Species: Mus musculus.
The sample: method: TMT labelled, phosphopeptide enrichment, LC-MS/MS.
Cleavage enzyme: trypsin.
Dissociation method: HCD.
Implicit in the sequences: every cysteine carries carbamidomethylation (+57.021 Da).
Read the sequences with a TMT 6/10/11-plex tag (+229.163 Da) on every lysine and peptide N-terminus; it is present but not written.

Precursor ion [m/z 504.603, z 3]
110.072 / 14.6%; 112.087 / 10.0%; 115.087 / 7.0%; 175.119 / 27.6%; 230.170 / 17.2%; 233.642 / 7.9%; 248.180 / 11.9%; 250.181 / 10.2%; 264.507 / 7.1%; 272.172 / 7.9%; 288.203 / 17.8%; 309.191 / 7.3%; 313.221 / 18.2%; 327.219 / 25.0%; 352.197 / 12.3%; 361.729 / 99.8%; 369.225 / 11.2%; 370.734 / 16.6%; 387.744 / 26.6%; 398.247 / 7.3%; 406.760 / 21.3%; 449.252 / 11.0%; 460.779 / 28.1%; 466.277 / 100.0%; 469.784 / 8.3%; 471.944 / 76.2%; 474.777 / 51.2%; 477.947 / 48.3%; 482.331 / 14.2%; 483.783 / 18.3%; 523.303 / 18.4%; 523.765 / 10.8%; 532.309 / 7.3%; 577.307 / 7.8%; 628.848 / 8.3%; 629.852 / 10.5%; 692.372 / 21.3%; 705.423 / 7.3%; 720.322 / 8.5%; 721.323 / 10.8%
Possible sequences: {"LRPGS[Phospho]PEPPPR": 0.99}
PTMs: phosphorylation on S5
Calculated mass: 1510.7860 Da
Intensity explained: 63%
Bond coverage: 7 of 10
Protein: Dendrin (Ddn, Q80TS7)
Measured neutral mass: 1510.787 Da
Stretches of unproven order: L1-R2, P3-G4, P6-E7
Annotation: 175.119 y(1); 272.172 y(2); 369.225 y(3); 466.277 y(4); 233.642 y(4)++; 692.372 y(6); 250.181 b(2)++; 327.219 b(4)++; 523.765 b(7)++; 352.197 y(3)-NH3; 449.252 y(4)-NH3; 577.307 y(5)-H2O; 482.331 b(2)-NH3; 361.729 b(5)-H3PO4++; 474.777 b(7)-H3PO4++; 523.303 b(8)-H3PO4++; 471.944 parent-H3PO4+++; 112.087 imm R-NH3; 230.170 intact tag